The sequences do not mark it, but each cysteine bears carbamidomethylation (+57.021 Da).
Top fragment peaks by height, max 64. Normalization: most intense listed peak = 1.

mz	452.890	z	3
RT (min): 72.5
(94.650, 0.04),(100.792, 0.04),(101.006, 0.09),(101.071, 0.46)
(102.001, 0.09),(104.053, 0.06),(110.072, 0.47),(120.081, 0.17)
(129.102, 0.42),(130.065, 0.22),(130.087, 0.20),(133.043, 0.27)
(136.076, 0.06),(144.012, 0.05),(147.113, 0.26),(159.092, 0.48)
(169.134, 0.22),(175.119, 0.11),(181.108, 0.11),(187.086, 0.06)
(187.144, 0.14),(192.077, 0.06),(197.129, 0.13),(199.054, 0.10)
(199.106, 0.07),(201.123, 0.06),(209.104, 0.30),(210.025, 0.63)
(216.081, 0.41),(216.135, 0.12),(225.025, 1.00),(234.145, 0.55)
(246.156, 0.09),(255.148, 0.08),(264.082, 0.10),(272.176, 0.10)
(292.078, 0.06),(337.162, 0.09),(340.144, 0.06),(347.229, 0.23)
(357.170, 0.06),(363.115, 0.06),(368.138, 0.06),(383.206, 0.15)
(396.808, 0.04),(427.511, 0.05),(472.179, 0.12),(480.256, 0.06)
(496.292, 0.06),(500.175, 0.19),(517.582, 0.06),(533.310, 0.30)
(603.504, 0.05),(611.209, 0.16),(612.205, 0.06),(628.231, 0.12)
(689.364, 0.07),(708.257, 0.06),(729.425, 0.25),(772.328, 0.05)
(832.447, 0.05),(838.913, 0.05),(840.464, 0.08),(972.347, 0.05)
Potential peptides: {"CMAHQPVWLSK": 0.99}
Formula: C60H93N17O15S2; Calculated monoisotopic mass: 1355.6478 Da; Explained intensity: 51%; Bonds covered: 8 of 10; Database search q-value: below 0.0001; Protein's organism: Leishmania tarentolae; Neutral mass: 1355.648 Da; Order not fixed by the main ion series: C1-M2, P6-V7
Peak assignments:
immonium Q 101.07
immonium M 104.05
immonium H 110.07
y1-H2O 129.10
y1-NH3 130.09
a1 133.04
y1 147.11
immonium W 159.09
y2-H2O 216.14
y2 234.15
a2 264.08
b2 292.08
internal AHQ 337.16
internal MAH 340.14
y3 347.23
b3 363.12
internal PVW 383.21
a4 472.18
internal PVWL 496.29
b4 500.18
y4 533.31
b5-NH3 611.21
b5 628.23
b6-NH3 708.26
y6 729.43
y7-NH3 840.46

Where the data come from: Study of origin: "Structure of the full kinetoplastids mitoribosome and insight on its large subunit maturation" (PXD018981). The study's record names Leishmania tarentolae and Trypanosoma cruzi cruzi. The sample was digested using trypsin. Run on Q Exactive.